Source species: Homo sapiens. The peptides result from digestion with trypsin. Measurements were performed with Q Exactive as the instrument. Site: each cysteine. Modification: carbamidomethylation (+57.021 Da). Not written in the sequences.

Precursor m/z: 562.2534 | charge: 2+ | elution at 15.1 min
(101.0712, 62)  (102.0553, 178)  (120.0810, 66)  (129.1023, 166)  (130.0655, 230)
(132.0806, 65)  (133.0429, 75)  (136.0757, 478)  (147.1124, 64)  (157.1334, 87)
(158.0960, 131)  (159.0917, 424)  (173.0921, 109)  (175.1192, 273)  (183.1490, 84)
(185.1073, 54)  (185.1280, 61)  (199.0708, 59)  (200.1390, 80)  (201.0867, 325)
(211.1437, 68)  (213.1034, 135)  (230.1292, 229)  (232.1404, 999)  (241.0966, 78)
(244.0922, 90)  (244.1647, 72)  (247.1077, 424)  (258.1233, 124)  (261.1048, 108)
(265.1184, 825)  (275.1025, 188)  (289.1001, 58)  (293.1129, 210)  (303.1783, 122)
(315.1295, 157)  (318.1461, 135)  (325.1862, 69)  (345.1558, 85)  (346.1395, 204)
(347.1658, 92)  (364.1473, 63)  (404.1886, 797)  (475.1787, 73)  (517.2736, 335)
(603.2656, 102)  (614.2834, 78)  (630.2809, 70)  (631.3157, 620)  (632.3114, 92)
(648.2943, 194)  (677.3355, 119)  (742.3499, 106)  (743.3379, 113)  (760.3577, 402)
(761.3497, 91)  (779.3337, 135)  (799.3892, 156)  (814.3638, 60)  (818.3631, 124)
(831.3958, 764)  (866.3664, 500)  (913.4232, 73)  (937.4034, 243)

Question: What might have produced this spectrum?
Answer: EYAENIGDGR
Assignment confidence: firm

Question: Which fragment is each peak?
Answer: {"175.1192": "y1", "232.1404": "y2", "347.1658": "y3", "404.1886": "y4", "517.2736": "y5", "631.3157": "y6", "760.3577": "y7", "831.3958": "y8", "293.1129": "b2", "364.1473": "b3", "614.2834": "y6-17", "742.3499": "y7-18", "743.3379": "y7-17", "814.3638": "y8-17", "275.1025": "b2-18", "346.1395": "b3-18", "475.1787": "b4-18", "102.0553": "a1", "265.1184": "a2", "173.0921": "internal AE-28", "201.0867": "internal AE", "244.0922": "internal EN", "315.1295": "internal AEN", "136.0757": "immonium Y"}

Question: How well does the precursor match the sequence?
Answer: The calculated value is m/z 562.2544, and the resulting error is -1.7 ppm.

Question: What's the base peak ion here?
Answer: For m/z 232.1404, the assignment is y2: the last 2 residues (GR), charge 1+.

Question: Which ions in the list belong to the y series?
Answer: y1, y2, y3, y4, y5, y6, y7 and y8.

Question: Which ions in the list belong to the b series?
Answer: b2 and b3.